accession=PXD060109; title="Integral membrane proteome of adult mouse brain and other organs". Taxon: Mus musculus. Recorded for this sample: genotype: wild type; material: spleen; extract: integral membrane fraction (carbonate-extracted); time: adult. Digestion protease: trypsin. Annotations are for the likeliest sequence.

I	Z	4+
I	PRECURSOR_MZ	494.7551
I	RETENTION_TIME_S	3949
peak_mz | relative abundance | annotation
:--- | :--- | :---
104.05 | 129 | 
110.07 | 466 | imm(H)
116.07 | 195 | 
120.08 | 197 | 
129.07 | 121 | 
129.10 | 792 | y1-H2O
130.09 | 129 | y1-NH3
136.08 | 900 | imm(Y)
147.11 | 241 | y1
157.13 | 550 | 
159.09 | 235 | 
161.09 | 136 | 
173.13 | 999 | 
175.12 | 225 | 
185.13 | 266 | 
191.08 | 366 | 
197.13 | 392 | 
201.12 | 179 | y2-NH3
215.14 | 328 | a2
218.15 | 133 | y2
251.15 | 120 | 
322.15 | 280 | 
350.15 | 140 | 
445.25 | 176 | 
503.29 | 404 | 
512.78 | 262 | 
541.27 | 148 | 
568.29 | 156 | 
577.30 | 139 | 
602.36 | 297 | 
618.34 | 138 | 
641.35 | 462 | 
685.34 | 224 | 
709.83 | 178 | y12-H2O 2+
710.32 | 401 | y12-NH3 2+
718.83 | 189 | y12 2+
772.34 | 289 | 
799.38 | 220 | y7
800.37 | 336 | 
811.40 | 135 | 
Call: ELIALQEDKHSYETTAK - highly likely, 90%
Chemical formula: C86H138N22O31
Calculated monoisotopic mass: 1974.9898 Da
Cleavages seen: 4 of 16
Protein match: Sarcolemmal membrane-associated protein (Slmap, Q3URD3)
Residues: 239-255
Species: Mus musculus
Residues whose order the peaks leave open: E1-L5, Q6-H10, S11-T15